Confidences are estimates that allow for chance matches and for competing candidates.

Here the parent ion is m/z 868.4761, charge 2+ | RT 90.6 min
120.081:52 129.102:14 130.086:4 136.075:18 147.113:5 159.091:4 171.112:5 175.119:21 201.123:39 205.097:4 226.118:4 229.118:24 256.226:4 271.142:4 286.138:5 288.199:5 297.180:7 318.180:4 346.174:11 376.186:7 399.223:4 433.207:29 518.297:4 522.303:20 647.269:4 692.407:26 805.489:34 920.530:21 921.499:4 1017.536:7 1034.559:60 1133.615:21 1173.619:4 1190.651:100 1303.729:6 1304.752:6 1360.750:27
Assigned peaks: y1 at 175.119 | y2 at 288.199 | y4 at 522.303 | y6 at 692.407 | y7 at 805.489 | y9 at 1034.559 | y10 at 1133.615 | y11 at 1190.651 | y12 at 1303.729 | y13 at 1360.750 | b2 at 229.118 | b3 at 376.186 | b4 at 433.207 | y9-NH3 at 1017.536 | y11-NH3 at 1173.619 | a2 at 201.123 | int GL at 171.112 | int FG at 205.097 | int GVN at 271.142 | int DLG at 286.138 | int LFG at 318.180 | int DLGI at 399.223 | immonium F at 120.081
Likeliest peptide: DLFGLGVNDLGISFLR
Confidence: 0.99
Elemental formula: C80H126N20O23; Calculated mass: 1734.9305 Da; Intensity explained: 82%; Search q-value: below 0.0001; Order taken from the database: D1-L2, N8-D9, G11-I12, S13-F14

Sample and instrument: The biological material was derived from Dreissena polymorpha. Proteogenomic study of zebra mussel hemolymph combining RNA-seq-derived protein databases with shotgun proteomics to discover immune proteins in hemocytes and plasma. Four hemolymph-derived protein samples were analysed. Digestion enzyme: trypsin. The instrument in this experiment was Q Exactive.